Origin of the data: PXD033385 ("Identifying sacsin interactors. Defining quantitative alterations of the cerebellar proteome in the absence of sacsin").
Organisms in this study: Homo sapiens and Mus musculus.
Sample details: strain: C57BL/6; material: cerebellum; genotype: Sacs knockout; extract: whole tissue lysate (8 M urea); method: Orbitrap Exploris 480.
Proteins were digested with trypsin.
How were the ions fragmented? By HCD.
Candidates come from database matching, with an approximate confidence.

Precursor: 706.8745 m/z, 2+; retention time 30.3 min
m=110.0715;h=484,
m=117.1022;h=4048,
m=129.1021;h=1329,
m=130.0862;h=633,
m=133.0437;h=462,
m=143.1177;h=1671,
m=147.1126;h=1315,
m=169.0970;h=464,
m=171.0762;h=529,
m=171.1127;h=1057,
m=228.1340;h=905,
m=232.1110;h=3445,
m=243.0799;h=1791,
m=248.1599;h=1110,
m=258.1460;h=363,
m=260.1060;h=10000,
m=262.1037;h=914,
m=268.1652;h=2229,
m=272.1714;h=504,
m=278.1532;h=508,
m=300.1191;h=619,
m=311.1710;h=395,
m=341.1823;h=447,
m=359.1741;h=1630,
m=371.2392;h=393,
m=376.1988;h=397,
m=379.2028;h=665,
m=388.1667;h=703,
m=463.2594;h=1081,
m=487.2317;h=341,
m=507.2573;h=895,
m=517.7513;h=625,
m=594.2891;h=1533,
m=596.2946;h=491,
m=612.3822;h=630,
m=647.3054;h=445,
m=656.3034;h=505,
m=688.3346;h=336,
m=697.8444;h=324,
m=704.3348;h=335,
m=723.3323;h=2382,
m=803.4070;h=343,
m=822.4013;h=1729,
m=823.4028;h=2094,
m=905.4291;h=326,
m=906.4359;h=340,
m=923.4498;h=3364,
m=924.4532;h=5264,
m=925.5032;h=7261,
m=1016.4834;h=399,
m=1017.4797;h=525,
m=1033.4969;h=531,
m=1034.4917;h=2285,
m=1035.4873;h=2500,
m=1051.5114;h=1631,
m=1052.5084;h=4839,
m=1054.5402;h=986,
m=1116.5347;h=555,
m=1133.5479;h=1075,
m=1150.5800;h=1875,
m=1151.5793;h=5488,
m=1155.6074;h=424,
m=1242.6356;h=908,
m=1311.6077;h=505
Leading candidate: AVSTEPTDAAVVPR
Match confidence: very strong, 99%
Mods: none
Chemical formula: C60H101N17O22
Precursor error: +2.6 ppm
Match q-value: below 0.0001
Stretches of unproven order: A1-V2, P6-D8, A9-V11, P13-R14
Identified fragments:
143.12: a2
171.11: b2
258.15: b3
272.17: y2
341.18: b4-H2O
371.24: y3
463.26: y9^2
612.38: y6
925.50: y9
1054.54: y10
1155.61: y11
1242.64: y12
Likely co-fragmented peptide: VC(cam)VQTVESGAMTK (2+), giving y1 147.11, y2 248.16, b2 260.11, b3 359.17, y3 379.20, b4 487.23, y5 507.26, y6 594.29, y7 723.33, y8 822.40, y9 923.45, y10 1051.51, y11 1150.58